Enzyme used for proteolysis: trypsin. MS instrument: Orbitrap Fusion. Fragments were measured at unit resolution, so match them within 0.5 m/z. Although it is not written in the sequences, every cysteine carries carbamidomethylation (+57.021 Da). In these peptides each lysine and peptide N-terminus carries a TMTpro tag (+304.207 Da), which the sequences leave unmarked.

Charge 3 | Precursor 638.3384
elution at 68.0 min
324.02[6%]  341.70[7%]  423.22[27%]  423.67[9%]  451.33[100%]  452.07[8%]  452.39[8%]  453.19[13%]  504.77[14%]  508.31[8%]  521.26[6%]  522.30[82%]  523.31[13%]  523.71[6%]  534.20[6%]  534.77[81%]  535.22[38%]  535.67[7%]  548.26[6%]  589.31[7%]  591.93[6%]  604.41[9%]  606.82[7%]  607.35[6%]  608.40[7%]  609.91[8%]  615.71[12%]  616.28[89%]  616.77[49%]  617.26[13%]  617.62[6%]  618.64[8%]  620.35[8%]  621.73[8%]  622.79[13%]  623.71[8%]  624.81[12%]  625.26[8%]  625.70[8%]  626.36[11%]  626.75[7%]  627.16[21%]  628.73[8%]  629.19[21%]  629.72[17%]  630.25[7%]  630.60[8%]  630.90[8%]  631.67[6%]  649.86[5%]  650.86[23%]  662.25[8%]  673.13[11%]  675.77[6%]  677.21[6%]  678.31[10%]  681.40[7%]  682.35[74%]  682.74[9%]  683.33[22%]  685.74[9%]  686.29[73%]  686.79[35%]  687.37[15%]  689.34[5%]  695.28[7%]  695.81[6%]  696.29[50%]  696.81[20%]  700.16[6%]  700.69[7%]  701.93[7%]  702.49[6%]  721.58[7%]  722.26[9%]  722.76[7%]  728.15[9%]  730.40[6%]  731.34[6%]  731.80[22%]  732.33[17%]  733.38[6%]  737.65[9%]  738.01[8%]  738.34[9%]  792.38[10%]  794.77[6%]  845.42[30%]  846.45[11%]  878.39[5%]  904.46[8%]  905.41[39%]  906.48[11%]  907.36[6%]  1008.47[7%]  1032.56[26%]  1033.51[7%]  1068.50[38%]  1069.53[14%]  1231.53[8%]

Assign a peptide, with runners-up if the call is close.
AEDTALYYCAK, probability 99%

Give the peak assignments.
y1 +K: 451.33
y2 +A: 522.30
y3 +C: 682.35
y3^2: 341.70
y4 +Y: 845.42
y4^2: 423.22
y5 +Y: 1008.47
y5^2: 504.77
b3 +AED: 620.35
b5 +TA: 792.38
b6 +L: 905.41
b6^2: 453.19
b7 +Y: 1068.50
b7^2: 534.77
b8 +Y: 1231.53
b8^2: 616.28
b9^2 +C: 696.29
b10^2 +A: 731.80
y2 13C: 523.31
y4 13C: 846.45
b6 13C: 906.48
b7 13C: 1069.53

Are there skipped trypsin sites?
No missed sites.

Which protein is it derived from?
IGHV3-201*01 (IGHV3-201, A0AA48P880), residues 107 to 117 (other genes whose proteins hold it: 1).

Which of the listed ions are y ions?
y1, y2, y3, y4 and y5.

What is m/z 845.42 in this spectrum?
The m/z 845.42 peak is y4, meaning the last 4 residues (YCAK), charge 1+.